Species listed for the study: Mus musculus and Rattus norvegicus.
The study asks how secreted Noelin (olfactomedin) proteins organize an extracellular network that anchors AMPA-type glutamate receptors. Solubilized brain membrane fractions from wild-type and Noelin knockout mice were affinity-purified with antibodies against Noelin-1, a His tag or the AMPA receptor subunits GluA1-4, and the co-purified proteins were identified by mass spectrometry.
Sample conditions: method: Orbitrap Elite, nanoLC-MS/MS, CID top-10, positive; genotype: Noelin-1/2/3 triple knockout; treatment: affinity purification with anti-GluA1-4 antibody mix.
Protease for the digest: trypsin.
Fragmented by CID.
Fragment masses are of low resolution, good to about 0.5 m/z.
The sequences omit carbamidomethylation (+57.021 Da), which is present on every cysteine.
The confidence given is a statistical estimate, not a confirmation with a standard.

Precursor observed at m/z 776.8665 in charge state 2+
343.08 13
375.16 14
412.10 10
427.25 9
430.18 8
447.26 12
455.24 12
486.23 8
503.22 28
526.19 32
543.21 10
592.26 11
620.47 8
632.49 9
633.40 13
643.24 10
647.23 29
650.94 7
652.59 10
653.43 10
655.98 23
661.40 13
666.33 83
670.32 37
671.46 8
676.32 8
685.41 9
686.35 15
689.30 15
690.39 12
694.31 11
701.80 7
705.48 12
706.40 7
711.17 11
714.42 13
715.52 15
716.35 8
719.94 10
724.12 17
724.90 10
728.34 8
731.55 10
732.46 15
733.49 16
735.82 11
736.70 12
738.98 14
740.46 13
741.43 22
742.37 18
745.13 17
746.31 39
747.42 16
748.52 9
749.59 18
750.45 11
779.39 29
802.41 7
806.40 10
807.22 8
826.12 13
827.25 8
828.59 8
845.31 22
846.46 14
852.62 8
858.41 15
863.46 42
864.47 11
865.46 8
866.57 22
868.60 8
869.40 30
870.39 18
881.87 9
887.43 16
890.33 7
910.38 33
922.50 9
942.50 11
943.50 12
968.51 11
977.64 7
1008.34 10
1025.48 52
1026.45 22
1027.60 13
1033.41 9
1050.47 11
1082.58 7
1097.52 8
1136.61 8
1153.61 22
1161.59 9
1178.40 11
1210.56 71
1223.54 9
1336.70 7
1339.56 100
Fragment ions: b3 (343.08) | y3 (375.16) | y4-NH3 (486.23) | y4 (503.22) | b6 (643.24) | y5 (666.33) | y11++ (670.32) | y12++ (719.94) | y6 (779.39) | b8-H2O (869.40) | b8 (887.43) | y7 (910.38) | y8 (1025.48) | y8 iso1 (1026.45) | b9-NH3 (1033.41) | b9 (1050.47) | y9 (1153.61) | b10 (1178.40) | y10 (1210.56) | y11 (1339.56)
Likeliest peptide: NVEGQDMLYQS[Formyl]LK
Confidence: good
Precursor error: -3.5 ppm; Order not fixed by the main ion series: S11-K13